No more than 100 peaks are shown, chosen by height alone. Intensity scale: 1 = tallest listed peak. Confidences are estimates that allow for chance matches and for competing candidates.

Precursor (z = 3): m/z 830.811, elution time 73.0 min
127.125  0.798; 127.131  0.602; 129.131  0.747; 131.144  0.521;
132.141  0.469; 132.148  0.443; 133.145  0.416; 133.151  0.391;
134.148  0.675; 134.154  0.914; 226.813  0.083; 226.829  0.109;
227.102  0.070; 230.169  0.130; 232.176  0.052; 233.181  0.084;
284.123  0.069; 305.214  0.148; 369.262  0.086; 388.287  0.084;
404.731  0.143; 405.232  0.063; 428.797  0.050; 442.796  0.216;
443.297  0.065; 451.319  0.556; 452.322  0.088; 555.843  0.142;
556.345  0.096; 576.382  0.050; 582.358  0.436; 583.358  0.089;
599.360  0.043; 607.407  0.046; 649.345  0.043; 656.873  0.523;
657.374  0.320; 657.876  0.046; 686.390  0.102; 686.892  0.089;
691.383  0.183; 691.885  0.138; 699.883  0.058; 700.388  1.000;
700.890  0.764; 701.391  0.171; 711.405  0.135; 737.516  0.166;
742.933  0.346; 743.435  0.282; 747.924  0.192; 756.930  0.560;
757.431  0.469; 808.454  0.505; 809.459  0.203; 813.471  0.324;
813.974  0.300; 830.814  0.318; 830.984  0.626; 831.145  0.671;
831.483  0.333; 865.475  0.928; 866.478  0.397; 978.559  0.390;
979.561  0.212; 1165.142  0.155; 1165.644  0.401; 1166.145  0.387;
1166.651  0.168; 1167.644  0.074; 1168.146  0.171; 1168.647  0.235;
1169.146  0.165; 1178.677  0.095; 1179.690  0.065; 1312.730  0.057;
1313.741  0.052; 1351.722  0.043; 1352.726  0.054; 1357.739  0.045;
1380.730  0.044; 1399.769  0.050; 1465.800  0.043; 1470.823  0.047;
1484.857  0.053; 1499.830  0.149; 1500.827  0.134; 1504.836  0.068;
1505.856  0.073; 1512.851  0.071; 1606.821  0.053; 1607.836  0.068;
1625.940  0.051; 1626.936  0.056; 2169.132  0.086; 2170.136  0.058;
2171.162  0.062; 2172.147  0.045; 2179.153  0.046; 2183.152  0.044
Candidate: (tmtpro)-K(tmtpro)FPESDSILGPEMK(tmtpro)
Probability correct: 99%
Molecular formula: C94[13C]21H187N19[15N]6O32S
Intensity explained: 73%
Bonds covered: 12 of 13
From protein: Carbamoyl-phosphate synthase (carB, Q6MPJ5)
Location: 890-903
Species: Bdellovibrio bacteriovorus
Measured neutral mass: 2489.411 Da
Residues whose order the peaks leave open: P3-E4
Interpreted peaks: 127.125 reporter ion, 127.131 reporter ion, 129.131 reporter ion, 131.144 reporter ion, 132.141 reporter ion, 132.148 reporter ion, 133.145 reporter ion, 133.151 reporter ion, 134.148 reporter ion, 134.154 reporter ion, 227.102 internal PE, 284.123 internal GPE, 305.214 tag ion, 369.262 b1²⁺, 404.731 y4²⁺, 405.232 y4²⁺+i, 442.796 b2²⁺, 443.297 b2²⁺+i, 451.319 y1, 452.322 y1+i, 555.843 b4²⁺, 556.345 b4²⁺+i, 582.358 y2, 583.358 y2+i, 599.360 b5²⁺, 656.873 b6²⁺, 657.374 b6²⁺+i, 657.876 b6²⁺+2i, 691.383 b7-H2O²⁺, 691.885 b7-H2O²⁺+i, 700.388 b7²⁺, 700.890 b7²⁺+i, 701.391 b7²⁺+2i, 711.405 y3, 737.516 b1, 747.924 b8-H2O²⁺, 756.930 b8²⁺, 757.431 b8²⁺+i, 808.454 y4, 809.459 y4+i, 813.471 b9²⁺, 813.974 b9²⁺+i, 865.475 y5, 866.478 y5+i, 978.559 y6, 979.561 y6+i, 1178.677 y8, 1179.690 y8+i, 1312.730 b6, 1313.741 b6+i, 1380.730 y10, 1399.769 b7, 1484.857 a8, 1512.851 b8, 1606.821 y12, 1607.836 y12+i, 1625.940 b9, 1626.936 b9+i

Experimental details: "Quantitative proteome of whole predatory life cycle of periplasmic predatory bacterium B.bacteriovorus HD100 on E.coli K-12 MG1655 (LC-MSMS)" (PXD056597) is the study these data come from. Sample organism: Bdellovibrio bacteriovorus HD100. Cleavage enzyme: trypsin. Instrument for these spectra: Orbitrap Fusion Lumos.